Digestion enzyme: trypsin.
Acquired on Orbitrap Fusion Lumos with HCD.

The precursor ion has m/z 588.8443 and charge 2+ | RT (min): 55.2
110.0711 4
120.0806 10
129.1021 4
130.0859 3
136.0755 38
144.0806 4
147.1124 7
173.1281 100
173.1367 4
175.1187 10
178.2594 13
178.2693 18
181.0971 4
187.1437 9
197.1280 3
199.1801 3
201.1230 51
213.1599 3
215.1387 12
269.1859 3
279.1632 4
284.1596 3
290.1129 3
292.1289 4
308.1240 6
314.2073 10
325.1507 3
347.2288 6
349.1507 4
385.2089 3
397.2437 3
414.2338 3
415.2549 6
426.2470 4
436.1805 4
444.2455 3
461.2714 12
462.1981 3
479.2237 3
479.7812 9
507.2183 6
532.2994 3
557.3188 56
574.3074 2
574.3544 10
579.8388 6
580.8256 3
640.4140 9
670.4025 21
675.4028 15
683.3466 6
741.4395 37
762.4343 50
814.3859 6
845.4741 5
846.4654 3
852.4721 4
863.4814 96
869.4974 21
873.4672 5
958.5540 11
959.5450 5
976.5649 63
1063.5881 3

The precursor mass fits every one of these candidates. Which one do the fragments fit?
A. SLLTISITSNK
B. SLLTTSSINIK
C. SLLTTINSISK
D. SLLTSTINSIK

Pick D, SLLTSTINSIK. b and y ions matched in the spectrum: 7 for A, 8 for B, 8 for C and 11 for D.

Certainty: 99%
Peak assignments: a2 173.1281; y8 863.4814; y9 976.5649; b2 201.1230; y7 762.4343; y6 675.4028; int. LT 215.1387; y4 461.2714; y9-H2O 958.5540; y5 574.3544; b3 314.2073; int. LT-CO 187.1437; y9-H2O^2 479.7812; y1 147.1124; prec-H2O^2 579.8388; b4 415.2549; y3 347.2288; y9-NH3 959.5450; y8-H2O 845.4741; y1-H2O 129.1021; y1-NH3 130.0859; int. LT-H2O 197.1280; y4-NH3 444.2455; b4-H2O 397.2437